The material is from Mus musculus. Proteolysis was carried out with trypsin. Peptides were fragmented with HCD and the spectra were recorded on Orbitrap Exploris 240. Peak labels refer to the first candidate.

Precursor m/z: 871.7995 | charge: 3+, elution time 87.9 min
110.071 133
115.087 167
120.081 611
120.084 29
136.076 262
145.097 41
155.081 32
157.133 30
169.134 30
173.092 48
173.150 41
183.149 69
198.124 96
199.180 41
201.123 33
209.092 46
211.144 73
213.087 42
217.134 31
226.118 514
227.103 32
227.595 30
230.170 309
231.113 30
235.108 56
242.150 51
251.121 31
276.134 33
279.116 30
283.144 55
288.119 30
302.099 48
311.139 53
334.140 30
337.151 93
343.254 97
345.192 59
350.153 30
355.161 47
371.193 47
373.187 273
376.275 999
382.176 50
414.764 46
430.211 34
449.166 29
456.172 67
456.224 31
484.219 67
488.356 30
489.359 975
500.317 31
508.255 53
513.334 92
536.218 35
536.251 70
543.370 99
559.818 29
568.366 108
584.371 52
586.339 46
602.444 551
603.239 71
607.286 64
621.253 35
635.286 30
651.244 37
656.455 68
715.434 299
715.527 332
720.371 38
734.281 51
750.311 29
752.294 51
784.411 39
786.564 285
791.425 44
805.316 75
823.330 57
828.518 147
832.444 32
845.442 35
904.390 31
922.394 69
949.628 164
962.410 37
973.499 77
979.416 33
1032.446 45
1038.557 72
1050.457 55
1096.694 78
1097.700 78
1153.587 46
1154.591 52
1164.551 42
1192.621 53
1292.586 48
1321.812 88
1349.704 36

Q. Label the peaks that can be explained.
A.
F immonium 120.081
Y immonium 136.076
a_2 145.097
b_2-H2O 155.081
b_2 173.092
int PQ-CO 198.124
int EP-H2O 209.092
int PQ 226.118
int EP 227.103
intact tag 230.170
int YA 235.108
int GAI 242.150
int FM-CO 251.121
int QF 276.134
int FM 279.116
int FY-CO 283.144
b_3 288.119
int DGE 302.099
int FY 311.139
int GEF 334.140
int EPQ-H2O 337.151
int FMA 350.153
int EPQ 355.161
int GAIE 371.193
int PQF 373.187
y_1 376.275
int FYA 382.176
int DGEF 449.166
b_5-H2O 456.172
y_2 489.359
int PQFY 536.251
y_3 602.444
b_6-H2O 603.239
int PQFYA 607.286
b_6 621.253
y_4 715.527
int PQFYAL 720.371
b_7-H2O 734.281
b_7 752.294
y_5 786.564
b_8-H2O 805.316
b_8 823.330
b_9-H2O 904.390
b_9 922.394
y_6 949.628
b_10 979.416
b_11-H2O 1032.446
b_11 1050.457
y_7 1096.694
y_7 isotope 1097.700
b_13 1292.586
y_9 1321.812

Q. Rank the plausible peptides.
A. TADGEFMAVGAIEPQFYALLLK(+229.16)
Confidence in the match: 99%
Also possible: none found

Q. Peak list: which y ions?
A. y1, y2, y3, y4, y5, y6, y7 and y9.

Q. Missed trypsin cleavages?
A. Missed cleavages: none.

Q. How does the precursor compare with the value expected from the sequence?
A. By calculation the m/z is 871.7994, which means an error of +0.1 ppm.

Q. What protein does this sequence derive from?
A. Alpha-methylacyl-CoA racemase (Amacr, O09174), residues 224 to 245.